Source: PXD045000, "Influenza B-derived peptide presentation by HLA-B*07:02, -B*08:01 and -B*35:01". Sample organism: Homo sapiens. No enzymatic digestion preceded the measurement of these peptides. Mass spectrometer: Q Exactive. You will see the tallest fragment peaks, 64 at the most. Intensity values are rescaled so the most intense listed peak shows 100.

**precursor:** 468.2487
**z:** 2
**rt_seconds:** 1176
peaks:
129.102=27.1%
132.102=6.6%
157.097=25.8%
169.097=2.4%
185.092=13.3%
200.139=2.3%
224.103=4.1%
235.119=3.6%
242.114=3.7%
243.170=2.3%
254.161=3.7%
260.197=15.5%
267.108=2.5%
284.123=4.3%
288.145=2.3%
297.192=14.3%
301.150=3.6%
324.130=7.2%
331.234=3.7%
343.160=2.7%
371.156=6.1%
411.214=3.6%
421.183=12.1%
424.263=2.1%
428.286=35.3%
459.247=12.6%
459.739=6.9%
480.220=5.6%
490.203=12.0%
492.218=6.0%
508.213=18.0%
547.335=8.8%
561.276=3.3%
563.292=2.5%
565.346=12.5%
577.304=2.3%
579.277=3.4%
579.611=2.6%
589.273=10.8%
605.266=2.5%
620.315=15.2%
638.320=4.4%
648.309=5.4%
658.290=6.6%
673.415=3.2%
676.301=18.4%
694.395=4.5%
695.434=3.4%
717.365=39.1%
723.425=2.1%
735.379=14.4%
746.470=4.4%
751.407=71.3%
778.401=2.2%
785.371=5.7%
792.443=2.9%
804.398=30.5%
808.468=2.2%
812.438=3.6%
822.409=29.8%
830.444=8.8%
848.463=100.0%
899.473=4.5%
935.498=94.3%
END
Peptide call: SPGEHPAKL
Certainty: fairly confident, 90%
Theoretical neutral mass: 934.4872 Da | Mass error: -4.7 ppm | Matched intensity: 74% | Protein match: Rho GTPase-activating protein 31 (ARHGAP31, Q2M1Z3) | Position in protein: 1080-1088 | Neutral mass: 934.483 Da | Order not shown by the fragments: none
Identified fragments:
y1+	132.102
a2+	157.097
PA internal	169.097
b2+	185.092
AK internal	200.139
b3-H2O+	224.103
HP internal	235.119
b3+	242.114
y2-NH3+	243.170
y2+	260.197
EH internal	267.108
PGE internal	284.123
PAK internal	297.192
GEH internal	324.130
y3+	331.234
a4+	343.160
b4+	371.156
PGEH internal	421.183
y4+	428.286
parent-H2O++	459.247
parent-NH3++	459.739
a5+	480.220
b5-H2O+	490.203
b5+	508.213
y5+	565.346
PGEHPA internal	589.273
b6+	605.266
a7+	648.309
b7-H2O+	658.290
b7+	676.301
y6+	694.395
y7+	751.407
b8+	804.398
y8-H2O+	830.444
y8+	848.463
parent+	935.498